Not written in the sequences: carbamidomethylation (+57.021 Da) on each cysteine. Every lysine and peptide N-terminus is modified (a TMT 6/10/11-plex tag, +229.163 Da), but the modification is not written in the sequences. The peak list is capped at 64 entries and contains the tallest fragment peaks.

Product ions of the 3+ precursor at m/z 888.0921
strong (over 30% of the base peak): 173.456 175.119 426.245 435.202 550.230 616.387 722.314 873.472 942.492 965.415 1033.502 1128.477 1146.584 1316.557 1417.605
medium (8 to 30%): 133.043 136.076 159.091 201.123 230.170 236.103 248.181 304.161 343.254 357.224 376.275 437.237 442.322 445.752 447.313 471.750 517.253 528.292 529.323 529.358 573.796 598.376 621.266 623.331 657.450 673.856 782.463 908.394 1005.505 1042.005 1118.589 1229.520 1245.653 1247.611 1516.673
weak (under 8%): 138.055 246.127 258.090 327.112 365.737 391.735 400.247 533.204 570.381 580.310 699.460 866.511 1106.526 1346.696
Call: LVSSPCCIVTSTYGWTAN[+0.9840]MER (prob. 99%)
Calculated monoisotopic mass: 2661.2440 Da; Precursor mass error: +3.9 ppm; Backbone bonds with an ion: 19 of 20; Protein: Heat shock protein HSP 90-beta (HSP90AB1, P08238); Precursor neutral mass: 2661.254 Da
Peak annotations: 175.119 (y1+ +R); 304.161 (y2+ +E); 435.202 (y3+ +M); 550.230 (y4+ +N[+0.9840]); 621.266 (y5+ +A); 722.314 (y6+ +T); 908.394 (y7+ +W); 965.415 (y8+ +G); 1128.477 (y9+ +Y); 1229.520 (y10+ +T); 1316.557 (y11+ +S); 1417.605 (y12+ +T); 1516.673 (y13+ +V); 343.254 (b1+ +L); 442.322 (b2+ +V); 529.358 (b3+ +S); 616.387 (b4+ +S); 873.472 (b6+ +PC); 1033.502 (b7+ +C); 1146.584 (b8+ +I); 1245.653 (b9+ +V); 1346.696 (b10+ +T); 533.204 (y4-NH3+); 598.376 (b4-H2O+); 1005.505 (a7+); 1118.589 (a8+); 201.123 (int(VT)); 258.090 (int(PC)); 133.043 (imm. C(cam)); 136.076 (imm. Y); 159.091 (imm. W); 230.170 (whole tag)

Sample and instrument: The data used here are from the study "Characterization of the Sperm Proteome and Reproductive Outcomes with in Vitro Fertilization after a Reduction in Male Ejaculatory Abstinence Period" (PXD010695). The sample under study is from Homo sapiens. Sample details: material: sperm from semen; clinical group: normal. Digestion: trypsin. Instrument: Orbitrap Fusion (fragmentation by HCD).